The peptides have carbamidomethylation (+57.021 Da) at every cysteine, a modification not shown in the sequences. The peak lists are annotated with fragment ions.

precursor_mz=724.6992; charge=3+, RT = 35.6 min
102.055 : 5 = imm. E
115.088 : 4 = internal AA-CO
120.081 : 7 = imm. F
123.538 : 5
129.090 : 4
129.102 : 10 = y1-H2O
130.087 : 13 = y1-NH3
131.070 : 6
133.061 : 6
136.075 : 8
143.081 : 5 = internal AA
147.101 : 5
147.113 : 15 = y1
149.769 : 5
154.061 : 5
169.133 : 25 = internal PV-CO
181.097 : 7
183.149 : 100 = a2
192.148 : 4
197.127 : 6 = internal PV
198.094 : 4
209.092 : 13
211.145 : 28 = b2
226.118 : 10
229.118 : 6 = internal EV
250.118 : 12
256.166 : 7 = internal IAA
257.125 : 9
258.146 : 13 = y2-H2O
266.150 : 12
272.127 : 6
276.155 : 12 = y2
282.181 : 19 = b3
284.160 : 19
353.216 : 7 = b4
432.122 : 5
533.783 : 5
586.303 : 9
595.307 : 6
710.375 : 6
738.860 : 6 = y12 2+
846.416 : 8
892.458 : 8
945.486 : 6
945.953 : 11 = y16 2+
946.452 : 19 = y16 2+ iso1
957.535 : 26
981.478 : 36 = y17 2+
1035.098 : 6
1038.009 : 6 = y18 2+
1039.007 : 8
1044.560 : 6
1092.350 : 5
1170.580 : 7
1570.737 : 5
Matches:
1) PIAAEVDENERFPVETVEK (prob. 90%)
Mods: none
Theoretical neutral mass: 2171.0746 Da
Explained intensity: 59%
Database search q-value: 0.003

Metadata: Proteins were subjected to digestion with trypsin. The mass spectrometer used was Q Exactive HF, with HCD as the fragmentation method.